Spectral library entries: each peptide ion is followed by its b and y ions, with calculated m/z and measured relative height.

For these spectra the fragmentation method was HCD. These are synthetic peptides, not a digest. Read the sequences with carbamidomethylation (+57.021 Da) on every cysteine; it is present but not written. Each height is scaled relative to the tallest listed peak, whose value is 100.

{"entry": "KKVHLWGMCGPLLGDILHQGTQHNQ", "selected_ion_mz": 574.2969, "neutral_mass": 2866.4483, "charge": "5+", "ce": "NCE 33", "productMz": [129.102,147.076,261.119,380.865,398.178,399.872,425.258,432.223,475.215,487.580,490.779,493.325,531.757,557.625,570.794,588.299,599.305,606.409,645.813,647.831,674.324,684.306,704.373,730.866,787.408,812.365,949.423,1062.508,1197.602], "relInt": [7,7,9,1,8,1,3,2,10,2,8,1,7,2,4,8,100,2,6,13,52,8,28,30,7,3,6,2,1], "annotation": ["b2^2","y1","y2","b9^3","y3","b10^3","b7^2","b11^3","y8^2","y13^3","b8^2","b4","y9^2","y15^3","b9^2","y10^2","b10^2","b5","y11^2","b11^2","y12^2","y6","b12^2","y13^2","y14^2","y7","y8","y9","b10"]}

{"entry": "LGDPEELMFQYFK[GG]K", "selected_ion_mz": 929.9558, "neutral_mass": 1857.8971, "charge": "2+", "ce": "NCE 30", "productMz": [147.113,171.113,286.140,383.193,389.251,512.235,536.319,553.279,641.278,699.382,738.863,754.362,787.390,827.441,844.903,873.414,885.402,974.509,1032.471,1105.550,1218.634,1347.677,1476.719,1573.772], "relInt": [9,4,17,4,32,11,27,10,27,32,4,22,100,27,6,4,12,70,7,69,37,25,8,11], "annotation": ["y1","b2","b3","b4","y2","b5","y3","y7^2","b6","y4","y10^2","b7","y11^2","y5","y12^2","y13^2","b8","y6","b9","y7","y8","y9","y10","y11"]}

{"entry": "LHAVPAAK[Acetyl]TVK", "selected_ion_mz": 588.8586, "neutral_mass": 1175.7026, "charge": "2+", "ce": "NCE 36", "productMz": [147.113,246.181,251.150,322.187,347.229,421.256,517.334,532.317,588.372,659.409,660.383,756.461,830.488,855.530,926.567], "relInt": [20,5,100,96,11,14,11,8,19,5,4,75,2,18,25], "annotation": ["y1","y2","b2","b3","y3","b4","y4","y10^2","y5","y6","b7","y7","b8","y8","y9"]}

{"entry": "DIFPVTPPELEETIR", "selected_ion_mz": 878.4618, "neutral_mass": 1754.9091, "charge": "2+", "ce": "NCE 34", "productMz": [175.119,229.118,288.203,376.187,389.251,473.239,493.761,518.293,542.288,572.308,592.812,647.336,673.356,690.872,760.420,764.406,889.463,986.515,1083.568,1184.616,1283.684,1380.737], "relInt": [21,33,4,8,5,8,15,5,99,2,12,3,2,14,8,4,5,24,100,31,9,23], "annotation": ["y1","b2","y2","b3","y3","b4","y8^2","y4","y9^2","b5","y10^2","y5","b6","y12^2","y6","y13^2","y7","y8","y9","y10","y11","y12"]}

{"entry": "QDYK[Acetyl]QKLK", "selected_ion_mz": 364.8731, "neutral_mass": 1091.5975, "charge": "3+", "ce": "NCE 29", "productMz": [147.113,194.650,258.679,260.197,343.732,388.292,407.156,425.263,473.753,482.777,516.350,577.262,686.456], "relInt": [100,3,3,48,67,24,14,46,10,16,28,4,32], "annotation": ["y1","y3^2","y4^2","y2","y5^2","y3","b3","y6^2","b7^2","y7^2","y4","b4","y5"]}

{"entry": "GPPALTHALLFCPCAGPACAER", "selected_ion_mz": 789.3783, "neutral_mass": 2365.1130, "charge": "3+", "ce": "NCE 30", "productMz": [155.081,175.119,352.163,375.199,380.674,429.745,486.287,496.208,535.229,544.734,559.821,606.266,624.750,703.319,745.399,760.341,831.378,858.483,971.567,991.408,1088.461,1106.527,1118.636,1248.492,1278.666,1395.560], "relInt": [11,6,7,2,2,2,2,3,6,49,3,5,15,28,11,62,50,18,28,20,100,10,29,11,20,2], "annotation": ["b2","y1","y6^2","y3","y7^2","b9^2","b10^2","y9^2","y4","y10^2","b11^2","y5","y11^2","y6","b8","y7","y8","b9","b10","y9","y10","y20^2","b11","y11","b12","y12"]}

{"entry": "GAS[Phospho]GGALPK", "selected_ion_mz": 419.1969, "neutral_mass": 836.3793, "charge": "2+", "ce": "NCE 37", "productMz": [129.066,147.113,244.166,296.064,353.086,355.168,357.250,428.287,485.308,542.330,709.328], "relInt": [10,24,100,1,3,5,10,4,10,8,2], "annotation": ["b2","y1","y2","b3","b4","y7^2","y3","y4","y5","y6","y7"]}

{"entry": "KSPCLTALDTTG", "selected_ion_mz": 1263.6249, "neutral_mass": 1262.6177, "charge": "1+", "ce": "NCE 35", "productMz": [177.087,216.134,278.135,313.187,473.218,586.302,678.330,687.349,758.387,791.415,871.471,986.498,1048.498,1087.545,1135.530,1188.593], "relInt": [3,8,3,5,20,50,8,47,82,5,83,100,55,22,7,15], "annotation": ["y2","b2","y3","b3","b4","b5","y7","b6","b7","y8","b8","b9","y10","b10","y11","b11"]}